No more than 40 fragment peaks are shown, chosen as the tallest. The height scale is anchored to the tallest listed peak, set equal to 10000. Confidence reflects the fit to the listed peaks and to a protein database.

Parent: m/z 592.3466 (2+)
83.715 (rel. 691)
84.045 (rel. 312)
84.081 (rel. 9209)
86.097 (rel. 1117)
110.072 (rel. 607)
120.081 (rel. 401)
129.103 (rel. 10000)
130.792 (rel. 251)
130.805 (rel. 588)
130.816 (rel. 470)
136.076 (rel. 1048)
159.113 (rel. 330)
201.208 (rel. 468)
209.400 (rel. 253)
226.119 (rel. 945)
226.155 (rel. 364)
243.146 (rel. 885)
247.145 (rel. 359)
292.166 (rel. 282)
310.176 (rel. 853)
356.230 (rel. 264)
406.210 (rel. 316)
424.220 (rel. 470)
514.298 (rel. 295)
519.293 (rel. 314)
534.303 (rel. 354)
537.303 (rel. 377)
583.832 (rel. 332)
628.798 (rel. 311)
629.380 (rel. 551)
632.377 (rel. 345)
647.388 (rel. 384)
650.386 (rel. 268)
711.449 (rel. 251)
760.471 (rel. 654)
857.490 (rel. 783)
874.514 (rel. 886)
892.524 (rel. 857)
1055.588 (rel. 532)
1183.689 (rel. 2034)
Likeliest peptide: KYNKILNKY
Match probability: 99%
Alternative assignments: none
Precursor mass error: +2.2 ppm | Explained intensity: 55% | Bond coverage: 7 of 8 | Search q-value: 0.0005 | Source protein: Dedicator of cytokinesis protein 2 (DOCK2, Q92608) | Protein's organism: Homo sapiens | Precursor neutral mass: 1182.679 Da | Order not fixed by the main ion series: K8-Y9
Marked peaks:
- 84.081: immonium K-NH3
- 86.097: immonium L/I
- 136.076: immonium Y
- 292.166: b2
- 310.176: y2
- 356.230: internal NKI
- 406.210: b3
- 424.220: y3
- 519.293: y4-H2O
- 534.303: b4
- 537.303: y4
- 583.832: parent-NH3++
- 629.380: b5-H2O
- 647.388: b5
- 650.386: y5
- 760.471: b6
- 857.490: b7-NH3
- 874.514: b7
- 892.524: y7
- 1055.588: y8
- 1183.689: parent

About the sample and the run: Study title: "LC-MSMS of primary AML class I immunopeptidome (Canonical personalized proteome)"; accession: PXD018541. Organism(s): Homo sapiens. Conditions of this sample: material: leukemic blasts; clinical group: acute myeloid leukemia; extract: MHC class I peptides. Enzyme field: none; sample not digested. The instrument used was Q Exactive HF.